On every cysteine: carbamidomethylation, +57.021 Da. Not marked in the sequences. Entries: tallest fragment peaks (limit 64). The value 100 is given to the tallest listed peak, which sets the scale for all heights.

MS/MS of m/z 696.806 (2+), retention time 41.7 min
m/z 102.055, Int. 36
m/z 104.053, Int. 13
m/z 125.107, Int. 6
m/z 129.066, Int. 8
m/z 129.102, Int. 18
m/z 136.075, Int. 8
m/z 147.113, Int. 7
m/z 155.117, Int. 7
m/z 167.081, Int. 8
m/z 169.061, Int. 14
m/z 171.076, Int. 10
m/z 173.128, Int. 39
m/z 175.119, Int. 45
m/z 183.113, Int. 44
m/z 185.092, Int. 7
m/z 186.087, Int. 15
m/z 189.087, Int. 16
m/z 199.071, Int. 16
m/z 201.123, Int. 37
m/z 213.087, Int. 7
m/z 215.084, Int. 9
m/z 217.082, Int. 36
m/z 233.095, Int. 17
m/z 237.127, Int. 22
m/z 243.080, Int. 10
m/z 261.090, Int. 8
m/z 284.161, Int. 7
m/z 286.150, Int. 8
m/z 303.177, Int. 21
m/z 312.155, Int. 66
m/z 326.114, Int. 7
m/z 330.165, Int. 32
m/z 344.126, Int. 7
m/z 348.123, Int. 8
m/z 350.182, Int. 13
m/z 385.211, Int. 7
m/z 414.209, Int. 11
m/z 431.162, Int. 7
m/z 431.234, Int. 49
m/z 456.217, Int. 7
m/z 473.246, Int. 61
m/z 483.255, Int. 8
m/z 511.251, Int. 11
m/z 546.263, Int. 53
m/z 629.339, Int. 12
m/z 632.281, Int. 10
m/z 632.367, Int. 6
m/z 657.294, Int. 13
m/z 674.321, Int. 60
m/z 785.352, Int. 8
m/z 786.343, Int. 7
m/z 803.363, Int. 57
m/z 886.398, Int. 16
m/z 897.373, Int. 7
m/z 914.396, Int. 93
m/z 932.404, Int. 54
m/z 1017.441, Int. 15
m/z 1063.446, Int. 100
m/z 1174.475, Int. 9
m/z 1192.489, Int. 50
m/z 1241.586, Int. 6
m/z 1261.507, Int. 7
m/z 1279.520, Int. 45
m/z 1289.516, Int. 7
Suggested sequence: LSEMT(fo)EQDQQR (probable, 90%)
Calculated mass: 1391.5987 Da | Share of listed intensity explained: 75% | Bonds covered: 10 of 10 | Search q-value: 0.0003 | Protein match: Creatine kinase S-type, mitochondrial (Ckmt2, Q6P8J7) | Protein's organism: Mus musculus | Neutral mass: 1391.597 Da | Order taken from the database: none
Assigned peaks:
m/z 102.06: immonium E
m/z 104.05: immonium M
m/z 173.13: a2
m/z 175.12: y1
m/z 183.11: b2-H2O
m/z 189.09: SE-CO internal
m/z 199.07: SE-H2O internal
m/z 201.12: b2
m/z 217.08: SE internal
m/z 233.10: EM-CO internal
m/z 243.08: EM-H2O internal
m/z 261.09: EM internal
m/z 286.15: y2-NH3
m/z 303.18: y2
m/z 312.16: b3-H2O
m/z 330.17: b3
m/z 348.12: SEM internal
m/z 414.21: y3-NH3
m/z 431.23: y3
m/z 546.26: y4
m/z 657.29: y5-NH3
m/z 674.32: y5
m/z 785.35: y6-H2O
m/z 786.34: y6-NH3
m/z 803.36: y6
m/z 914.40: y7-H2O
m/z 932.40: y7
m/z 1063.45: y8
m/z 1174.48: y9-H2O
m/z 1192.49: y9
m/z 1261.51: y10-H2O
m/z 1279.52: y10

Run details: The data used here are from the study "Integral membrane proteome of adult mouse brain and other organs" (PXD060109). Sample: Mus musculus. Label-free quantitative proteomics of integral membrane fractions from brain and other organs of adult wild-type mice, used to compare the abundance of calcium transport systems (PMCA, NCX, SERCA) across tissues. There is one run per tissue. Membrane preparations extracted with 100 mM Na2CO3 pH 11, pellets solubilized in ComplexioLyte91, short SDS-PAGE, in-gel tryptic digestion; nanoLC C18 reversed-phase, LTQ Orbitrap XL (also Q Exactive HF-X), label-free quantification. Recorded for this sample: genotype: wild type; material: skeletal muscle; extract: integral membrane fraction (carbonate-extracted); time: adult. Digestion: trypsin.